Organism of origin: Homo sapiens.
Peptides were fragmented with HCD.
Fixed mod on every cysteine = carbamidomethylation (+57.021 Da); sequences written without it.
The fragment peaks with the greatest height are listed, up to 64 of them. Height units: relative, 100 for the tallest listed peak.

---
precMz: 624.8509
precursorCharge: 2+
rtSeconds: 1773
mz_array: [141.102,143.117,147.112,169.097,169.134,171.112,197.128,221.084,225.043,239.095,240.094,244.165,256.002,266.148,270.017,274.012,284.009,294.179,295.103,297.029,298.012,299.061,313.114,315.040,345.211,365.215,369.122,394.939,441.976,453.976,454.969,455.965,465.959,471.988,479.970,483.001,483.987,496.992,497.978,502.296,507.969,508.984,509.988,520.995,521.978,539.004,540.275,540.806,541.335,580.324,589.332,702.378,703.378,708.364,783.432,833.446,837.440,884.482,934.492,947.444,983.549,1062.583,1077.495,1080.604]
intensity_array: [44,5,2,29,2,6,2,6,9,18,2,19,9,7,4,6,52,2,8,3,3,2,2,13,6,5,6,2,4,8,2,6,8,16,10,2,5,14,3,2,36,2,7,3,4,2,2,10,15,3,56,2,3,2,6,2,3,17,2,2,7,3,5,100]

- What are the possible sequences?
  - APPVTNQPVTPK - 0.99

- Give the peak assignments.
  147.11,y1+
244.17,y2+
345.21,y3+
541.34,y5+
783.43,y7+
884.48,y8+
983.55,y9+
1080.60,y10+
540.81,y10++
589.33,y11++
169.10,b2+
266.15,b3+
365.22,b4+
708.36,b7+
1062.58,y10-H2O+
580.32,y11-H2O++
141.10,a2+
169.13,internal PV-CO
197.13,internal PV
294.18,internal PPV
540.28,internal PVTNQ

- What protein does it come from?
  Transcription initiation factor TFIID subunit 8 (TAF8, Q7Z7C8), residues 121 to 132.

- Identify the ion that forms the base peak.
  m/z 1080.604 is assigned as y10+, that is, the last 10 residues (PVTNQPVTPK), charge 1+.